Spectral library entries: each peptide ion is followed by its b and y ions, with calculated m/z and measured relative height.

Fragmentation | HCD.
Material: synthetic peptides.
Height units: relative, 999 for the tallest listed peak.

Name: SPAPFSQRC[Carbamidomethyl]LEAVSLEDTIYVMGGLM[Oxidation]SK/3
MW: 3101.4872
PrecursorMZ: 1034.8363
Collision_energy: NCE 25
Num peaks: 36
147.1128 81 y1+
185.0921 194 b2+
234.1448 76 y2+
256.1292 185 b3+
381.1802 182 y3+
494.2643 77 y4+
501.2434 67 y9++
551.2858 133 y5+
608.3073 423 y6+
608.3093 423 y11++
637.3033 230 b11++
672.8219 393 b12++
722.3561 353 b13++
739.3477 548 y7+
765.8721 268 b14++
822.4141 108 b15++
838.4161 366 y8+
886.9354 180 b16++
915.4548 110 y17++
944.4489 197 b17++
994.9727 275 b18++
1001.4794 999 y9+
1036.5182 74 y19++
1051.5148 103 b19++
1114.5635 264 y10+
1116.5334 95 y20++
1133.0464 74 b20++
1182.5807 142 b21++
1194.5840 117 y21++
1215.6112 206 y11+
1258.6133 144 y22++
1273.5994 420 b11+
1330.6382 183 y12+
1443.7050 258 b13+
1459.6808 198 y13+
1459.7085 198 y26++

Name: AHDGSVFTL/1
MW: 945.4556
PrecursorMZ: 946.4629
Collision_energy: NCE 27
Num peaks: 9
209.1033 397 b2+
324.1302 355 b3+
380.2180 60 y3+
381.1517 225 b4+
468.1837 558 b5+
567.2521 999 b6+
714.3206 972 b7+
815.3682 487 b8+
875.4258 180 y8+

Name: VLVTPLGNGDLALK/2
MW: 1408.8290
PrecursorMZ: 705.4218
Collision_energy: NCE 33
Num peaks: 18
147.1128 133 y1+
213.1598 991 b2+
260.1969 71 y2+
312.2282 283 b3+
331.2340 29 y3+
413.2758 170 b4+
444.3181 101 y4+
499.2875 562 y10++
549.8113 209 y11++
559.3450 27 y5+
616.3665 68 y6+
730.4094 51 y7+
787.4308 315 y8+
900.5149 158 y9+
966.5255 33 b10+
997.5677 999 y10+
1098.6154 321 y11+
1197.6837 139 y12+

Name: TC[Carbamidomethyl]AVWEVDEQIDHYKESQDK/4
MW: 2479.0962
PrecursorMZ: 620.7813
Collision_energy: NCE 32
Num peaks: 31
147.1128 109 y1+
262.0856 215 b2+
262.1397 107 y2+
333.1227 446 b3+
390.1983 27 y3+
432.1911 384 b4+
449.2193 40 y7++
477.2303 148 y4+
507.2390 21 y12+++
517.7487 149 y8++
545.5813 33 y13+++
575.2622 146 y9++
578.6041 20 y14+++
606.2729 104 y5+
618.2704 244 b5+
631.8042 221 y10++
683.6447 38 y16+++
695.8335 181 y11++
734.3679 95 y6+
747.3130 330 b6+
760.3548 357 y12++
817.8683 999 y13++
846.3815 29 b7+
867.4025 426 y14++
897.4312 138 y7+
931.9238 178 y15++
961.4084 24 b8+
1024.9634 83 y16++
1034.4901 80 y8+
1149.5171 104 y9+
1262.6012 41 y10+

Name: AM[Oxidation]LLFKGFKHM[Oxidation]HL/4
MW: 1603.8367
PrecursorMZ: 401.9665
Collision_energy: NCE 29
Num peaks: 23
132.1019 435 y1+
219.0798 561 b2+
269.1608 462 y2+
277.1312 174 y4++
295.8182 43 y7+++
332.1638 443 b3+
341.1787 85 y5++
387.5393 161 y9+++
414.7129 110 y6++
416.1962 222 y3+
425.2340 190 y10+++
443.2236 833 y7++
445.2479 107 b4+
462.9287 388 y11+++
507.2711 555 y8++
511.9405 195 y12+++
553.2551 295 y4+
580.8053 999 y9++
637.3474 813 y10++
681.3501 85 y5+
693.8894 93 y11++
885.4399 225 y7+
1013.5349 60 y8+

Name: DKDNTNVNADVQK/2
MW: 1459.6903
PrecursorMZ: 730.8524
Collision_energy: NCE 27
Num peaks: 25
147.1128 466 y1+
244.1292 418 b2+
275.1714 516 y2+
359.1561 452 b3+
374.2398 719 y3+
473.1991 193 b4+
489.2667 323 y4+
544.2361 176 b10++
560.3038 280 y5+
574.2467 156 b5+
593.7704 45 b11++
673.3389 632 y12++
674.3468 999 y6+
688.2897 143 b6+
773.4152 422 y7+
787.3581 348 b7+
887.4581 628 y8+
901.4010 123 b8+
972.4381 159 b9+
988.5058 439 y9+
1087.4651 586 b10+
1102.5487 469 y10+
1186.5334 378 b11+
1217.5757 819 y11+
1314.5920 236 b12+

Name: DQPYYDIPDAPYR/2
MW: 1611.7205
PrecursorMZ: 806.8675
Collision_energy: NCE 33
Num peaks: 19
175.1190 115 y1+
244.0928 315 b2+
338.1823 10 y2+
341.1456 53 b3+
359.6796 6 y6++
435.2350 115 y3+
504.2089 28 b4+
506.2722 808 y4+
621.2991 48 y5+
667.2722 10 b5+
685.3248 67 y11++
718.3519 999 y6+
749.3541 5 y12++
831.4359 470 y7+
895.3832 6 b7+
946.4629 327 y8+
1109.5262 430 y9+
1272.5895 151 y10+
1369.6423 313 y11+